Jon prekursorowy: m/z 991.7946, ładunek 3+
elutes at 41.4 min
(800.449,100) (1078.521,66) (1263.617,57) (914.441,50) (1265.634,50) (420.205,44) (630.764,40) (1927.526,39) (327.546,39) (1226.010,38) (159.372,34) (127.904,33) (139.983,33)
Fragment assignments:
420.205  y4
800.449  y8
1078.521  y10
1263.617  y12
Peptide: YMAAELEGGEAMMLNVNADYPVALGDTK
Match confidence: toss-up
Precursor neutral mass: 2972.362 Da

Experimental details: Sampled organism(s): Eubacterium maltosivorans. Sample conditions: material: cells; medium: basal medium with 2.5 g/L peptone and 2.5 g/L yeast extract; time: late exponential phase. Cleavage enzyme: trypsin. For these measurements the instrument was Orbitrap Exploris 480 and fragmentation was done by HCD.